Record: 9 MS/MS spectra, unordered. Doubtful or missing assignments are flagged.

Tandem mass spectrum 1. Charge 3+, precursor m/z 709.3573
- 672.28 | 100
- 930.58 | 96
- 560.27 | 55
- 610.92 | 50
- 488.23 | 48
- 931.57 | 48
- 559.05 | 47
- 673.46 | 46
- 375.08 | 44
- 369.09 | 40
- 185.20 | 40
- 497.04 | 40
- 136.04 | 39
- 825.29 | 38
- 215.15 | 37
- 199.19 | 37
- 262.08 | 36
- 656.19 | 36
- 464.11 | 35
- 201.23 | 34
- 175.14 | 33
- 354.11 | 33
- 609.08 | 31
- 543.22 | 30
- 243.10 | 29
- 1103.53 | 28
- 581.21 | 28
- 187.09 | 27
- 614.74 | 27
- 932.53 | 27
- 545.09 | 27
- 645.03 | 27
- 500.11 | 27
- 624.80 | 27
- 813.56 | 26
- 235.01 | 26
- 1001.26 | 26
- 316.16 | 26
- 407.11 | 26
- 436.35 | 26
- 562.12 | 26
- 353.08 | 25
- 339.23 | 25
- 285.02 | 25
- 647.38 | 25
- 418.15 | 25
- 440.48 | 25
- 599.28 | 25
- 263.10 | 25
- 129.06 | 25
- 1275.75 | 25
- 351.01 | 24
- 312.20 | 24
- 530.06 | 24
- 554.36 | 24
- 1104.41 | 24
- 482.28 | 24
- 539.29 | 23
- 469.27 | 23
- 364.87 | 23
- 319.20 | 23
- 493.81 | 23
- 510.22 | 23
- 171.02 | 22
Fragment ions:
| m/z | ion |
|---|---|
| 129.06 | y_1-H2O |
| 215.15 | a_2 |
| 243.10 | b_2 |
| 262.08 | y_2 |
| 353.08 | b_3-H2O |
| 375.08 | y_3 |
| 482.28 | b_4-H2O |
| 488.23 | y_4 |
| 500.11 | b_4 |
| 554.36 | b_9-H2O++ |
| 559.05 | y_5 |
| 672.28 | y_6 |
| 673.46 | y_6 iso1 |
| 813.56 | y_14++ |
| 825.29 | b_7-H3PO4 |
| 1103.53 | y_10 |
| 1104.41 | y_10 iso1 |
Likeliest peptide: IEKELET(+79.97)VCNDVLALLDK via the M+1 peak
Match confidence: 0.80
Close rivals: IEKELET(+79.97)VCN(+0.98)DVLALLDK - 0.15
Protein: 14-3-3 protein eta (Ywhah, P68511); Protein positions: 89-106; Neutral mass: 2125.050 Da (M+1 peak)

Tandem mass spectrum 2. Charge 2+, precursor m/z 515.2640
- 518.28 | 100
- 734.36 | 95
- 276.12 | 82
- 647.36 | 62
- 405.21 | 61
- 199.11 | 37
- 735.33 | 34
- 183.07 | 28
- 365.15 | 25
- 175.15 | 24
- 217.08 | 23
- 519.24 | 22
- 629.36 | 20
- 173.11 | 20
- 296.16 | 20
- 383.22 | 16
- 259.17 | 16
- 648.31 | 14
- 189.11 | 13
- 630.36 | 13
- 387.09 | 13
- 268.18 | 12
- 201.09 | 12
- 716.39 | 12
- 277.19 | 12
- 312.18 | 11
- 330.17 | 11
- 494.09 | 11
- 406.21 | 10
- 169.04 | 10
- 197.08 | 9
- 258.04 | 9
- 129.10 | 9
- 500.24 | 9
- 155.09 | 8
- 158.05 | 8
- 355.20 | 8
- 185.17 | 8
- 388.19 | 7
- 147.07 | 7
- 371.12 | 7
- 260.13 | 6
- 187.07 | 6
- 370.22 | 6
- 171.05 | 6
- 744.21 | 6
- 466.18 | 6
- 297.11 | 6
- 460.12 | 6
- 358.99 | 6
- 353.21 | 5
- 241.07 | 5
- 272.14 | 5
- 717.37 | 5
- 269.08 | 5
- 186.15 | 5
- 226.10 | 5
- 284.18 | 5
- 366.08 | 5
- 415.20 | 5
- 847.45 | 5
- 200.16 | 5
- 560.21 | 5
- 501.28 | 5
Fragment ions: none
Likeliest peptide: unknown
Neutral mass: 1028.513 Da

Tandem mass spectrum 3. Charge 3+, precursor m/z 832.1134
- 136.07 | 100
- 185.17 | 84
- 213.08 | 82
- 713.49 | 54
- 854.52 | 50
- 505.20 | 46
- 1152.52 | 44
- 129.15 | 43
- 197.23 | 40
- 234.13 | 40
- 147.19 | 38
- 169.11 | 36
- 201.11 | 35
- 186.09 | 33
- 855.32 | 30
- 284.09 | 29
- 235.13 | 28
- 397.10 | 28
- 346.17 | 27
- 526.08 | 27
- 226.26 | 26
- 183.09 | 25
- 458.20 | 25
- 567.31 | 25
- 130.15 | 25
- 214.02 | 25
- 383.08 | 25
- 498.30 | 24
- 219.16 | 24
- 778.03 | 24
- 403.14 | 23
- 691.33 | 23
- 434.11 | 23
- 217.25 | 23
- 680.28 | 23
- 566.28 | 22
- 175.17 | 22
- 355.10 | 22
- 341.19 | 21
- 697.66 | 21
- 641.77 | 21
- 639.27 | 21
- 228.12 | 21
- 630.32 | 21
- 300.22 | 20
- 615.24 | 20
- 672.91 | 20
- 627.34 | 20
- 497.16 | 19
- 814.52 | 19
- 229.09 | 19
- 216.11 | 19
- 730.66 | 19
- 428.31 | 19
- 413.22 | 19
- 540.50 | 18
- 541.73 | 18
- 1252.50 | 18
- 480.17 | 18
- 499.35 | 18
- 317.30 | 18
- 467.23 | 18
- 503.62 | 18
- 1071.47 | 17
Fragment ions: none
Likeliest peptide: unidentified
Neutral mass: 2493.318 Da

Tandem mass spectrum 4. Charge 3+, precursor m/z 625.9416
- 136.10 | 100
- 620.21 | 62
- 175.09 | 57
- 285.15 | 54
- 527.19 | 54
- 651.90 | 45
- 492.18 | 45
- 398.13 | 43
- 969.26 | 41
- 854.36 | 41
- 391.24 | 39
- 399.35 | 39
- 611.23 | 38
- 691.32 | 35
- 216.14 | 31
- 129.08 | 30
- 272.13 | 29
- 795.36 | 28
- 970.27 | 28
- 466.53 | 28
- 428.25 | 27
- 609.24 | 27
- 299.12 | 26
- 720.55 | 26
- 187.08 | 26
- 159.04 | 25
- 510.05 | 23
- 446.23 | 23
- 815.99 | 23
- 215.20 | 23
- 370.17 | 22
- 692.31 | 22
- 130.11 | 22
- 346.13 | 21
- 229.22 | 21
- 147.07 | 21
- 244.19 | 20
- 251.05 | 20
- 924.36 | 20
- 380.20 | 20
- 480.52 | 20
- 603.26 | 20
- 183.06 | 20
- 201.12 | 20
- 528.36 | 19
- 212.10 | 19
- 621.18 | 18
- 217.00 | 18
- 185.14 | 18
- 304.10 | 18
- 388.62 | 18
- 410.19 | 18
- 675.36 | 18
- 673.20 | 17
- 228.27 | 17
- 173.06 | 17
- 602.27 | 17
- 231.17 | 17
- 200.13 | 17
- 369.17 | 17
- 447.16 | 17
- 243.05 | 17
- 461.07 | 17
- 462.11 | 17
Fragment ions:
| m/z | ion |
|---|---|
| 136.10 | imm. Y |
| 175.09 | y_1 |
| 216.14 | b_2 |
| 285.15 | b_3-H3PO4 |
| 304.10 | y_2 |
| 346.13 | y_6++ |
| 391.24 | y_3 |
| 398.13 | b_4-H3PO4 |
| 492.18 | y_4 |
| 602.27 | y_5-H2O |
| 603.26 | y_5-NH3 |
| 609.24 | b_6-H3PO4 |
| 691.32 | y_6 |
| 854.36 | y_7 |
| 969.26 | y_8 |
| 970.27 | y_8 iso1 |
Likeliest peptide: SQS(+79.97)LPNSLDYAQTSER
Match confidence: 0.65
Close rivals: SQSLPNS(+79.97)LDYAQTSER - 0.20; S(+79.97)QSLPNSLDYAQTSER - 0.15
Protein: Regulator of microtubule dynamics protein 3 (Rmdn3, Q66H15); Protein positions: 44-59; Neutral mass: 1874.803 Da

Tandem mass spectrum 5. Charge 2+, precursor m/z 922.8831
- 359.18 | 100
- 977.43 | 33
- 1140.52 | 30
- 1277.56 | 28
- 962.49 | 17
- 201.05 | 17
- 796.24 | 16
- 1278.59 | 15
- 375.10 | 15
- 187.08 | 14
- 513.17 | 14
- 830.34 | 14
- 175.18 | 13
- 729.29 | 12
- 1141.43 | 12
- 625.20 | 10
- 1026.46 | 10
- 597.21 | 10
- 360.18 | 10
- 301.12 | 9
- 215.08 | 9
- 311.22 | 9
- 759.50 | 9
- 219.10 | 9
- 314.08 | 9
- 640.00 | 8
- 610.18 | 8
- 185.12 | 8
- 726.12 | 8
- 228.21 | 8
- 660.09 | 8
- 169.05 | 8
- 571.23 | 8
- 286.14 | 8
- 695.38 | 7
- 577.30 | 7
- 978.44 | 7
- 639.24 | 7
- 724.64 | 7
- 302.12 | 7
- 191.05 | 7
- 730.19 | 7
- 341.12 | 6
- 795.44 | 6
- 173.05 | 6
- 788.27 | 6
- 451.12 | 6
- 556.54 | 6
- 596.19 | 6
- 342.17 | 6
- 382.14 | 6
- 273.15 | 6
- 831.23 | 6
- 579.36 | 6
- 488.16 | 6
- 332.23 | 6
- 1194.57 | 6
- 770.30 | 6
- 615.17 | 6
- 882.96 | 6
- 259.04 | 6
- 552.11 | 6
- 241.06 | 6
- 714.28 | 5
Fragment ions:
| m/z | ion |
|---|---|
| 175.18 | y_1 |
| 341.12 | y_3-H2O |
| 359.18 | y_3 |
| 360.18 | y_3 iso1 |
| 571.23 | y_5 |
| 639.24 | y_11++ |
| 729.29 | y_7 |
| 730.19 | y_7 iso1 |
| 770.30 | b_7-H3PO4 |
| 830.34 | y_8 |
| 831.23 | y_8 iso1 |
| 977.43 | y_9 |
| 978.44 | y_9 iso1 |
| 1140.52 | y_10 |
| 1141.43 | y_10 iso1 |
| 1277.56 | y_11 |
| 1278.59 | y_11 iso1 |
Likeliest peptide: SS(+79.97)PCIHYFTGTPDPSR
Match confidence: 0.70
Close rivals: S(+79.97)SPCIHYFTGTPDPSR - 0.30
Protein: Secernin-1 (Scrn1, Q6AY84); Protein positions: 287-302; Neutral mass: 1843.752 Da

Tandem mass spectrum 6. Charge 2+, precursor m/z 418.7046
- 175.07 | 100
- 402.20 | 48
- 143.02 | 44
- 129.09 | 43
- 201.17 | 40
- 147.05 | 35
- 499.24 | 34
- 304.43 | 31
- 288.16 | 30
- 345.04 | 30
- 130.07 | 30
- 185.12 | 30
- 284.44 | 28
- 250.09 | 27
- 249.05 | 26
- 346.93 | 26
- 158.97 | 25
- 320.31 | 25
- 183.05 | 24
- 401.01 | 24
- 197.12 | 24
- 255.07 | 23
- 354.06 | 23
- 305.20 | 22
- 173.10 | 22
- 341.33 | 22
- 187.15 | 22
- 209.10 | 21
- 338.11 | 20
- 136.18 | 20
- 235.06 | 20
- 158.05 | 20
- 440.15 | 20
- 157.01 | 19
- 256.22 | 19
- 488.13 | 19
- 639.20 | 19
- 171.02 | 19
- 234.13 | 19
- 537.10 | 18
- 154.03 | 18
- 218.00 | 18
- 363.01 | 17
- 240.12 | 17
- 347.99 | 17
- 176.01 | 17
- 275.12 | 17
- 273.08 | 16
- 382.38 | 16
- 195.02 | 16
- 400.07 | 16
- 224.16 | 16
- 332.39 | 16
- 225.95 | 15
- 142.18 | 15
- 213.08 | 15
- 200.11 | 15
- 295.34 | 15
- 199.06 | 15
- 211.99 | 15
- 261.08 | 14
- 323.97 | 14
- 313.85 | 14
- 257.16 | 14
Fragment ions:
| m/z | ion |
|---|---|
| 143.02 | a_2 |
| 158.05 | y_1-NH3 |
| 171.02 | b_2 |
| 175.07 | y_1 |
| 240.12 | b_3-H3PO4 |
| 288.16 | y_2 |
| 338.11 | b_3 |
| 345.04 | y_3 |
| 402.20 | y_4 |
| 499.24 | y_5 |
Likeliest peptide: VAS(+79.97)PGGLR
Match confidence: 0.99
Formula: C32H58N11O13P; Share of listed intensity explained: 24%; Protein: ATP-sensitive inward rectifier potassium channel 10 (Kcnj10, P49655); Protein positions: 336-343; Neutral mass: 835.395 Da

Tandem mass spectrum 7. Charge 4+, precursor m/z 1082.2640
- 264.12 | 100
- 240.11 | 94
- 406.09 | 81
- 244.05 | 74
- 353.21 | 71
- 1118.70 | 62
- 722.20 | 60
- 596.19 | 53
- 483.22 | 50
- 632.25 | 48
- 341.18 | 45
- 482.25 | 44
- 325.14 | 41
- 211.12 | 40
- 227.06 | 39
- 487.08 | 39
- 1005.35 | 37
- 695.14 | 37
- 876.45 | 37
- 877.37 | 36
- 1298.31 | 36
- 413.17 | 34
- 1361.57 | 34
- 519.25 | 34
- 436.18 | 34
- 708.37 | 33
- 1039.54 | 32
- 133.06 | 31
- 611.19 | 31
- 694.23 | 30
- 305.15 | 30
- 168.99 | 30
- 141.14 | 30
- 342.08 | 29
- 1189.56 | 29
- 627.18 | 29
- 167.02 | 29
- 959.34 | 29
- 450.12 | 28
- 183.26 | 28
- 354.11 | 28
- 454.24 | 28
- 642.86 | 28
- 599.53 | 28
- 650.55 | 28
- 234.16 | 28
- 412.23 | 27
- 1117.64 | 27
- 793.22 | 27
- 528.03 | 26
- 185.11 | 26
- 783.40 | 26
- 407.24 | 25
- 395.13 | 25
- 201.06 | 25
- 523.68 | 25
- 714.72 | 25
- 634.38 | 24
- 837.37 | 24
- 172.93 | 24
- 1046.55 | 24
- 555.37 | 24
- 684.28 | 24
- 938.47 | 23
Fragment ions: none
Likeliest peptide: no confident match
Neutral mass: 4325.027 Da

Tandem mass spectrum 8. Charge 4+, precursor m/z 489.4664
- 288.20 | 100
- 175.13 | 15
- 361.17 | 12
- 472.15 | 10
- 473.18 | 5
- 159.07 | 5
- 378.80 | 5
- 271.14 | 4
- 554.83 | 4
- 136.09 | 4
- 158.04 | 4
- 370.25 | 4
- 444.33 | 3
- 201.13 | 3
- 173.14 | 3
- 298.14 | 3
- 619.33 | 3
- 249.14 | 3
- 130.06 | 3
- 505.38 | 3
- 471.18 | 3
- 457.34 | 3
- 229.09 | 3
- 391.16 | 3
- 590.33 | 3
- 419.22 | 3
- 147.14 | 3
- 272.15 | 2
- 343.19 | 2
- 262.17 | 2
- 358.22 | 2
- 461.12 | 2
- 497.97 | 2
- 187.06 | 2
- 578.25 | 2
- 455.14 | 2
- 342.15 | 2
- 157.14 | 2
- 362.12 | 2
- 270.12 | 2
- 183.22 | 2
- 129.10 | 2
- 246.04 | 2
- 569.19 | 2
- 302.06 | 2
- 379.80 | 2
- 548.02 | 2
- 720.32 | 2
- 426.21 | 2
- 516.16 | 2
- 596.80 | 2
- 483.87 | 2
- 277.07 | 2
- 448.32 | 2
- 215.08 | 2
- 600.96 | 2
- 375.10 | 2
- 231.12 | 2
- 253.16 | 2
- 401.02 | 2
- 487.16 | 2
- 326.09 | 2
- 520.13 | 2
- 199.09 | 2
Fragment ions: none
Likeliest peptide: none found
Neutral mass: 1953.836 Da

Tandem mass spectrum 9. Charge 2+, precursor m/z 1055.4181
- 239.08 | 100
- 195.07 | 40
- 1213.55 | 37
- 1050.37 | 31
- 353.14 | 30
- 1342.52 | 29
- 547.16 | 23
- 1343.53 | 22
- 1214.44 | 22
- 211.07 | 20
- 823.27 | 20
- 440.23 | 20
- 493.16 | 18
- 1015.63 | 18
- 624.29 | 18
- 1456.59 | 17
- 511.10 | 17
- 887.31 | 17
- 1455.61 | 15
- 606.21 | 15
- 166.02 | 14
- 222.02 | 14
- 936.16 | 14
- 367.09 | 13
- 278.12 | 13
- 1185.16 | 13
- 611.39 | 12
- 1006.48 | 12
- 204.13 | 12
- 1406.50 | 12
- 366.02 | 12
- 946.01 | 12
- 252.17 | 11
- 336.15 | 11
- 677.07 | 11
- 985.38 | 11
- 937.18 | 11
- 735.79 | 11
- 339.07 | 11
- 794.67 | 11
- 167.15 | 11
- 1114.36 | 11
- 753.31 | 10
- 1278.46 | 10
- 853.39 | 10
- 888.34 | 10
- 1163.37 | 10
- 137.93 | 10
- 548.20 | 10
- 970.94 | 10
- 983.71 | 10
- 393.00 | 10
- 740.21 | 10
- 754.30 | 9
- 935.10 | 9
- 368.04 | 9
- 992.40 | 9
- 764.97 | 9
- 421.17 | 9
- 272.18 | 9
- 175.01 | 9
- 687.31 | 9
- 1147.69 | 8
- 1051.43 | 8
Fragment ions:
| m/z | ion |
|---|---|
| 175.01 | y_1 |
| 211.07 | a_2 |
| 239.08 | b_2 |
| 278.12 | y_2 |
| 336.15 | b_3-NH3 |
| 353.14 | b_3 |
| 440.23 | b_4 |
| 493.16 | b_5-H2O |
| 511.10 | b_5 |
| 606.21 | b_6-H2O |
| 624.29 | b_6 |
| 740.21 | y_6 |
| 753.31 | b_7 |
| 887.31 | y_7 |
| 888.34 | y_7 iso1 |
| 1114.36 | y_9 |
| 1342.52 | a_11 |
Likeliest peptide: THNSALEY(+79.97)NIFEGM(+15.99)ECR
Match confidence: 0.98
Formula: C85H129N24O33PS2; Share of listed intensity explained: 36%; Protein: Dihydropyrimidinase-related protein 2 (Dpysl2, P47942); Protein positions: 424-440; Neutral mass: 2108.822 Da

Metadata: The sample comes from Rattus norvegicus. MS instrument: Orbitrap Fusion Lumos. Fragment tolerance: 0.5 m/z.